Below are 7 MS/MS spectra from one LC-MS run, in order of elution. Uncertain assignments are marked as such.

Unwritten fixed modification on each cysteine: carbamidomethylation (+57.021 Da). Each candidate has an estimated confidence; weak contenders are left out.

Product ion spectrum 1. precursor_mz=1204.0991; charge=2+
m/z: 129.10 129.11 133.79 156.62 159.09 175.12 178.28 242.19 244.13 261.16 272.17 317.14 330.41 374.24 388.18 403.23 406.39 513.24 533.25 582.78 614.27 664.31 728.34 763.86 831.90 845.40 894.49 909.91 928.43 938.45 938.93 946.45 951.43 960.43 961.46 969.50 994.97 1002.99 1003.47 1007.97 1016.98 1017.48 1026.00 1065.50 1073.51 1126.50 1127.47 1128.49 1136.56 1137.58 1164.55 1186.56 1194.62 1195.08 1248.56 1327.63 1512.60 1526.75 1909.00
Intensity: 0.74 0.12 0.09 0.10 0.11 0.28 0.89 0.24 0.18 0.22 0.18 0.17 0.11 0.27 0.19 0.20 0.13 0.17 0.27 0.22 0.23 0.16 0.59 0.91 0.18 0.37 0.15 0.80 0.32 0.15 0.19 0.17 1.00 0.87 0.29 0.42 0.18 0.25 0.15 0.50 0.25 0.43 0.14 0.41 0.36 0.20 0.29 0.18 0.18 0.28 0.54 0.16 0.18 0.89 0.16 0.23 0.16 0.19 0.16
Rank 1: CRAPEVSQHVYQAYETILKN selected as M+1
Certainty: secure, 99%
Calculated monoisotopic mass: 2405.1798 Da
Intensity explained: 60%
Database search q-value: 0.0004
Species: Mus musculus
Labelled peaks: 261.16 [y2]; 374.24 [y3]; 317.14 [b2]; 388.18 [b3]; 614.27 [b5]; 928.43 [b8]; 1065.50 [b9]; 1164.55 [b10]; 582.78 [b10²⁺]; 1327.63 [b11]; 664.31 [b11²⁺]; 728.34 [b12²⁺]; 763.86 [b13²⁺]; 845.40 [b14²⁺]; 909.91 [b15²⁺]; 960.43 [b16²⁺]; 1016.98 [b17²⁺]; 1073.51 [b18²⁺]; 1137.58 [b19²⁺]; 244.13 [y2-NH3]; 951.43 [b16-H2O²⁺]; 1007.97 [b17-H2O²⁺]; 1136.56 [a10]; 1195.08 [precursor-NH3²⁺]; 242.19 [internal-LK]; 1017.48 [b17²⁺ M+1]

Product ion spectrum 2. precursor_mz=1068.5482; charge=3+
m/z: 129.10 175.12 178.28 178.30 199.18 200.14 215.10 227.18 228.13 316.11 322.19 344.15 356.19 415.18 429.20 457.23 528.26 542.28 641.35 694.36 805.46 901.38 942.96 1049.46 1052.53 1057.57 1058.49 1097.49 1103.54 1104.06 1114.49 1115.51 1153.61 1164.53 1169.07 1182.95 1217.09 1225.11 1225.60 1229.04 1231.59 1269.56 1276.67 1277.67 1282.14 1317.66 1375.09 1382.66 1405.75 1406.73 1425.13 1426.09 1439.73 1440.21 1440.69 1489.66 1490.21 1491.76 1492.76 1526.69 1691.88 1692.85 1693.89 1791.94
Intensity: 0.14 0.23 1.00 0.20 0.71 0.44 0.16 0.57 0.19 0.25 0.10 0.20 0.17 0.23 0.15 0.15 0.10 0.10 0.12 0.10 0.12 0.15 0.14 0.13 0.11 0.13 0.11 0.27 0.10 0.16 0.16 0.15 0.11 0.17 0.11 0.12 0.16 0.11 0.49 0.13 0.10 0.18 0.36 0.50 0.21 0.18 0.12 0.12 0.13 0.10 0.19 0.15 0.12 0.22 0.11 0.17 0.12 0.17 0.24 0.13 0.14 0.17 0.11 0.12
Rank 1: LIVDEAINEDNSVVSLSQ(deam)PKMDELQLFR
Certainty: uncertain, 45%
Other candidates: LIVDEAINEDN(deam)SVVSLSQPKMDELQLFR, outside chance, 20%
Same sequence; the site is what is uncertain.
Labelled peaks (first sequence): 175.12 [y1]; 322.19 [y2]; 805.46 [y6]; 1276.67 [y10]; 1492.76 [y12]; 1692.85 [y14]; 1791.94 [y15]; 1104.06 [y19²⁺]; 1225.60 [y21²⁺]; 1282.14 [y22²⁺]; 1317.66 [y23²⁺]; 227.18 [b2]; 641.35 [b6]; 694.36 [y11-H2O²⁺]; 1217.09 [y21-NH3²⁺]; 1693.89 [b16-H2O]; 199.18 [a2]; 316.11 [internal-DEA]; 344.15 [internal-VDE]; 415.18 [internal-VDEA]; 457.23 [internal-IVDE]

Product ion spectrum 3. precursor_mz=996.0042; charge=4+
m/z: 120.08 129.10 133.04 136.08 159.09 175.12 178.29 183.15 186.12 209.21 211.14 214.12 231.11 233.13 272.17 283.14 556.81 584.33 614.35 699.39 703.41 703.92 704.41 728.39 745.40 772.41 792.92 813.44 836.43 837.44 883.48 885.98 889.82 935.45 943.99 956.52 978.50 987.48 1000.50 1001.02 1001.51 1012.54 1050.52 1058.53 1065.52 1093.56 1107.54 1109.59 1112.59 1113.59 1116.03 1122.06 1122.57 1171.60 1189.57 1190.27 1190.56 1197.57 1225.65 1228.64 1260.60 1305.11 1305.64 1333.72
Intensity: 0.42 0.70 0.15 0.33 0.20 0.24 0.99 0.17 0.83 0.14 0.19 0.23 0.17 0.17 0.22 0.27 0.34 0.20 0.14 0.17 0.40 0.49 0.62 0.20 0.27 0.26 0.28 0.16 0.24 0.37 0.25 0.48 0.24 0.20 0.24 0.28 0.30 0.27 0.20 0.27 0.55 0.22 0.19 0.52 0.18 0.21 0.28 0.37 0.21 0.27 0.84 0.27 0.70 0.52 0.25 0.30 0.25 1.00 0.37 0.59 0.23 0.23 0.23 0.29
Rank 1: NVSIGIVGKDLEFTIYDDDDVSPFLDGLEERPQRK selected as M+1
Certainty: probable, 90%
Calculated monoisotopic mass: 3978.9851 Da
Intensity explained: 36%
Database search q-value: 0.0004
Species: Mus musculus
Labelled peaks: 556.81 [y9²⁺]; 792.92 [y13²⁺]; 836.43 [y14²⁺]; 885.98 [y15²⁺]; 1001.02 [y17²⁺]; 1058.53 [y18²⁺]; 1116.03 [y19²⁺]; 1197.57 [y20²⁺]; 1189.57 [y31³⁺]; 214.12 [b2]; 584.33 [b6]; 129.10 [y1-H2O]; 1107.54 [y19-NH3²⁺]; 283.14 [b3-H2O]; 728.39 [b14-H2O²⁺]; 186.12 [a2]; 120.08 [F immonium]; 136.08 [Y immonium]

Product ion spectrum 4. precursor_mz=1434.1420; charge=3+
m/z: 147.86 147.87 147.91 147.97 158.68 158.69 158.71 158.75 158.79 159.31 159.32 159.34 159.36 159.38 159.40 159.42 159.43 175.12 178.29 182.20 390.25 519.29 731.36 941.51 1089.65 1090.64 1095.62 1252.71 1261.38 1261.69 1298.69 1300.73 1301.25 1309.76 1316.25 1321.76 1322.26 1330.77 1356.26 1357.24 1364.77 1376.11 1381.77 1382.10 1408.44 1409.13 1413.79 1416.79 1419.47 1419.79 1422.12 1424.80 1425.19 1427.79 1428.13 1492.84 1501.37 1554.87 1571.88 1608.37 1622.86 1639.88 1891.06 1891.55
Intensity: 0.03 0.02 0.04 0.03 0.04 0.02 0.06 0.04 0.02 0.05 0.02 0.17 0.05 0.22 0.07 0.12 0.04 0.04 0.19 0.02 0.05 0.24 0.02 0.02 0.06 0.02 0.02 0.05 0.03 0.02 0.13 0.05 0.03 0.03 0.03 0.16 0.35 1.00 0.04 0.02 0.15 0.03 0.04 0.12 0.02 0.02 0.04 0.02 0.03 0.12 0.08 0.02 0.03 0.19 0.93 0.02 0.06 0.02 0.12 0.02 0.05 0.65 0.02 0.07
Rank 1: NVFIIGATNRPDIIDPAILRPGRLDQLIYIPLPDEKSR selected as M+1
Certainty: uncertain, 60%
Labelled peaks: 175.12 [y1]; 390.25 [y3]; 519.29 [y4]; 731.36 [y6]; 941.51 [y8]; 1571.88 [y13]; 1330.77 [y23²⁺]; 1501.37 [y26²⁺]; 1298.69 [b12]; 1639.88 [b15]; 1095.62 [b20²⁺]; 1364.77 [b25²⁺]; 1891.06 [b34²⁺]; 1321.76 [y23-H2O²⁺]; 1322.26 [y23-NH3²⁺]; 1492.84 [y26-NH3²⁺]; 1622.86 [b15-NH3]; 1356.26 [b25-NH3²⁺]; 1419.79 [b26-H2O²⁺]; 1427.79 [precursor-H2O³⁺]; 1428.13 [precursor-NH3³⁺]; 1891.55 [b34²⁺ M+1]

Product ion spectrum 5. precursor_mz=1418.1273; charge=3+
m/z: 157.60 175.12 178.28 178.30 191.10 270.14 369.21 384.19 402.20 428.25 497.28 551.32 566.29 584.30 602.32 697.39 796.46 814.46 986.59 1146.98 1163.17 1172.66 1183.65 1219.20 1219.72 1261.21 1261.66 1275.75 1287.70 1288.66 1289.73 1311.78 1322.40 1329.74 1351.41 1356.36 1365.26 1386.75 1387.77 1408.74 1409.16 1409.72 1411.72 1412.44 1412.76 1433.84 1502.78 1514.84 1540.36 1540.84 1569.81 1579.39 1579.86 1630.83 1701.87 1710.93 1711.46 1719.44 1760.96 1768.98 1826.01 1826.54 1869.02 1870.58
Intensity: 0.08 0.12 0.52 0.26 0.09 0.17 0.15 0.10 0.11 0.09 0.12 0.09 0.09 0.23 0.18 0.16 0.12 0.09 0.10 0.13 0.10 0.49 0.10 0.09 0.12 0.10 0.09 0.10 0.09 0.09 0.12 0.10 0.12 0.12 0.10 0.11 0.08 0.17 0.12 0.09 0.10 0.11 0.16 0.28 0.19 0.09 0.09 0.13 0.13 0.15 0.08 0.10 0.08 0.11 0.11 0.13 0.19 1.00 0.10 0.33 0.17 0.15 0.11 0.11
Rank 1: ISSVQSIVPALEIANAHRKPLVIIAEDVDGEALSTLVLNR selected as M+1
Certainty: probable, 90%
Calculated monoisotopic mass: 4250.3638 Da
Intensity explained: 49%
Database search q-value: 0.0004
Species: Mus musculus
Labelled peaks: 175.12 [y1]; 986.59 [y9]; 1172.66 [y11]; 1287.70 [y12]; 1386.75 [y13]; 1630.83 [y15]; 1701.87 [y16]; 1261.21 [y23²⁺]; 1329.74 [y24²⁺]; 1365.26 [y25²⁺]; 1719.44 [y32²⁺]; 1869.02 [y35²⁺]; 602.32 [b6]; 814.46 [b8]; 1219.20 [b23²⁺]; 1275.75 [b24²⁺]; 1540.36 [b29²⁺]; 1768.98 [b34²⁺]; 1710.93 [y32-NH3²⁺]; 270.14 [b3-H2O]; 369.21 [b4-H2O]; 497.28 [b5-H2O]; 584.30 [b6-H2O]; 697.39 [b7-H2O]; 796.46 [b8-H2O]; 402.20 [internal-SSVQ]; 428.25 [internal-VQSI]

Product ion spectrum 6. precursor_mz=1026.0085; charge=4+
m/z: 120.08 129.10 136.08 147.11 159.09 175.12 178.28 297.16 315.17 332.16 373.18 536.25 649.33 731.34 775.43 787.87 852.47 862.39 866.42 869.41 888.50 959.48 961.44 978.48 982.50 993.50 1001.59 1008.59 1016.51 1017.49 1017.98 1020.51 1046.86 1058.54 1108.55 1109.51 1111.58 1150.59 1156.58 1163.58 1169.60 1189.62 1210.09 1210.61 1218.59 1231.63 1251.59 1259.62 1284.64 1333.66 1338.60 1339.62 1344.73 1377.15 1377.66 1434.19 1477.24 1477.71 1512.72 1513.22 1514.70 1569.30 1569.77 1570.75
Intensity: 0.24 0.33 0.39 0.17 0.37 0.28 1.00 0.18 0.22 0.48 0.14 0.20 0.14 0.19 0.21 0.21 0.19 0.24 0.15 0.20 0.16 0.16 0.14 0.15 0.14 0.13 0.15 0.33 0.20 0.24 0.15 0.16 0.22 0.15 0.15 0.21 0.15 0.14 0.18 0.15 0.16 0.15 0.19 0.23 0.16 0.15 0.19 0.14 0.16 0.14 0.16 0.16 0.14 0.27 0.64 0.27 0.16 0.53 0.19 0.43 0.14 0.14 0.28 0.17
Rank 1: YSVWIGGSILASLSTFQQ(deam)MWISKQEYDESGPSIVHR
Certainty: outside chance, 35%
Other candidates: YSVWIGGSILASLSTFQ(deam)QMWISKQEYDESGPSIVHR, outside chance, 35%; YSVWIGGSILASLSTFQQMWISKQ(deam)EYDESGPSIVHR, outside chance, 10%
Same sequence; the site is what is uncertain.
Labelled peaks (first sequence): 175.12 [y1]; 852.47 [y8]; 1259.62 [y11]; 866.42 [y15²⁺]; 1210.09 [y20²⁺]; 1377.66 [y23²⁺]; 1434.19 [y24²⁺]; 1477.71 [y25²⁺]; 1513.22 [y26²⁺]; 1569.77 [y27²⁺]; 1046.86 [y27³⁺]; 536.25 [b4]; 649.33 [b5]; 332.16 [b3-H2O]; 1284.64 [b23-NH3²⁺]; 315.17 [internal-IGGS]; 120.08 [F immonium]; 136.08 [Y immonium]; 159.09 [W immonium]

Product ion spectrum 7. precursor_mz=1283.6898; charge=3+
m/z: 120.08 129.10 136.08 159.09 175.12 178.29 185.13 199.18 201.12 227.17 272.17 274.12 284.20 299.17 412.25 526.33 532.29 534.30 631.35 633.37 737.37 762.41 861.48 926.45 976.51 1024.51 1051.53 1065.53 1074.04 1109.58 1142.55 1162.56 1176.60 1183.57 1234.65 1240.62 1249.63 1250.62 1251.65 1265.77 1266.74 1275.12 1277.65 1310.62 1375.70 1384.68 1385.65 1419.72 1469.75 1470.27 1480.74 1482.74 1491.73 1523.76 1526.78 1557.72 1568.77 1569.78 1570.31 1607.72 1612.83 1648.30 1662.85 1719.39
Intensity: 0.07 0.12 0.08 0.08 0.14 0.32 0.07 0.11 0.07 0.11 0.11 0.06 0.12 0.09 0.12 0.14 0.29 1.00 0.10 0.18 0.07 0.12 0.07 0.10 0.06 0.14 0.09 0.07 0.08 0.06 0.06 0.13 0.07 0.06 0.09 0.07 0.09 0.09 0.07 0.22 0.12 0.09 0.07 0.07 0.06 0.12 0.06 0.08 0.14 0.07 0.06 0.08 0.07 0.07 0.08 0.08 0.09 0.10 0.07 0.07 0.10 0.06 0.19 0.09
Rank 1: LIGQIVSSITASLRFDGALN(deam)VDLTEFQTNLVPYPR
Certainty: favoured, 65%
Labelled peaks: 175.12 [y1]; 272.17 [y2]; 532.29 [y4]; 631.35 [y5]; 1234.65 [y10]; 1469.75 [y26²⁺]; 1569.78 [y28²⁺]; 1662.85 [y30²⁺]; 1719.39 [y31²⁺]; 227.17 [b2]; 284.20 [b3]; 412.25 [b4]; 1275.12 [y22-NH3²⁺]; 1266.74 [b13-NH3]; 199.18 [a2]; 299.17 [internal-IGQ]; 120.08 [F immonium]; 136.08 [Y immonium]

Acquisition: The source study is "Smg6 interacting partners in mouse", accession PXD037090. This sample is of Mus musculus origin. Cleaved with trypsin. Data were collected with HCD fragmentation on LTQ Orbitrap Elite.